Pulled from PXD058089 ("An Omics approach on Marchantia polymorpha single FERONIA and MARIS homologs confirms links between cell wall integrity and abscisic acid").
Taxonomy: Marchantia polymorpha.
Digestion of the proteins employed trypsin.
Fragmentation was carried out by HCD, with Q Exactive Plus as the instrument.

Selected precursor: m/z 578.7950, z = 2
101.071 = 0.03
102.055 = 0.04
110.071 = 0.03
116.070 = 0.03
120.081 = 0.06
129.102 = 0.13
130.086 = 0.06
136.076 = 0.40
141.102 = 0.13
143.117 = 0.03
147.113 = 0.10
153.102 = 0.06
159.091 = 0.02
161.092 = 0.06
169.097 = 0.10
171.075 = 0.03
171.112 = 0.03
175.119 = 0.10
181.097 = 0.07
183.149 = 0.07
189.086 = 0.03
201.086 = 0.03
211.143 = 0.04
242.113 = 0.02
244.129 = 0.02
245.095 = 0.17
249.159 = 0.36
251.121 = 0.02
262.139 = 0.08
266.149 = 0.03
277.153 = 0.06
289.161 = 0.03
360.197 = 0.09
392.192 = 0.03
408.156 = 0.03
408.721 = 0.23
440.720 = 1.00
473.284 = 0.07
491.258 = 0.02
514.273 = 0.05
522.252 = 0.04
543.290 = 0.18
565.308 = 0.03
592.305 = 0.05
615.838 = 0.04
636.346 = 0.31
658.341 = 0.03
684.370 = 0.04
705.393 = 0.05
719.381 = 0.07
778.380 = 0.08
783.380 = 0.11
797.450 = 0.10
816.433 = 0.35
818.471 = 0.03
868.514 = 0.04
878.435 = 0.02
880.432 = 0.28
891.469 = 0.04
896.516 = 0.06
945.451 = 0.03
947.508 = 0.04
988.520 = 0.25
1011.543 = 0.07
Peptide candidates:
* LYPM[+15.9949]YLANR [secure]
PTMs: oxidation on M4
Elemental formula: C53H81N13O14S
Calculated monoisotopic mass: 1155.5747 Da
Error: +0.7 ppm
Matched intensity: 59%
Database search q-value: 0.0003
Order not shown by the fragments: none
Fragment annotation:
440.72	y7++
136.08	imm(Y)
249.16	a2
816.43	y7-CH4SO
636.35	y5
880.43	y7
408.72	y7-CH4SO++
245.10	int PM[+15.9949]
783.38	y6
175.12	y1
360.20	y3
473.28	y4
719.38	y6-CH4SO
277.15	b2
522.25	y8++
408.16	int YPM[+15.9949]
289.16	y2
392.19	y6++